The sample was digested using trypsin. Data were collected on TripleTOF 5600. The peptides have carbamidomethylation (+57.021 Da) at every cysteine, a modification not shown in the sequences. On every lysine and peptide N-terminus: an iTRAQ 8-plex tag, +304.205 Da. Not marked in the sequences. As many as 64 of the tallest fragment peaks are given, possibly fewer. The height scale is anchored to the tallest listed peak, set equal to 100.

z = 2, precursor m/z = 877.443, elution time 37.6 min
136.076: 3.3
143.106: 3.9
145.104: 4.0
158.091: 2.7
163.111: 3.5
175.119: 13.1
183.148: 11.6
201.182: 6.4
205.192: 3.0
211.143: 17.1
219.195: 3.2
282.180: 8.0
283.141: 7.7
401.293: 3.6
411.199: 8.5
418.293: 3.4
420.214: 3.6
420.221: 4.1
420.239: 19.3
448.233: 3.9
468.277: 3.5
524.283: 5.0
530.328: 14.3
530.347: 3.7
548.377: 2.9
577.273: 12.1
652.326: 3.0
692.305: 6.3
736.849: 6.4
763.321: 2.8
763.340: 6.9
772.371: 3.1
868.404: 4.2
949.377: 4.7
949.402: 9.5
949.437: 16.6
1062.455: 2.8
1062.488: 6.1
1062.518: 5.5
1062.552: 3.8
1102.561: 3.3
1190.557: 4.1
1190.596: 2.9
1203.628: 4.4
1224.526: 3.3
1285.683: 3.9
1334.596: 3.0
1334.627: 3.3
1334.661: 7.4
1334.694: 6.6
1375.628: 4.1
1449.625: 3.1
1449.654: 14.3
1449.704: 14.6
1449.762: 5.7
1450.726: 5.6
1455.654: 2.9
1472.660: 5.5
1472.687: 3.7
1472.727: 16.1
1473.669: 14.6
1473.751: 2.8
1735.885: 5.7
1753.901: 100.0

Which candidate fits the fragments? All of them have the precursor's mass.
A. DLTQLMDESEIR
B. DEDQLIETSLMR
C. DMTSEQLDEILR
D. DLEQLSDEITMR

Option C. Compare the matched b and y ions: 3 for A, 3 for B, 9 for C and 3 for D.

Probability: 99%
Ions assigned: 158.091: y1-NH3; 175.119: y1; 401.293: y3; 420.239: b1; 530.328: y4; 652.326: b3; 868.404: b5; 1102.561: y9; 1203.628: y10; 1334.661: y11; 1449.654: b10-NH3; 1753.901: parent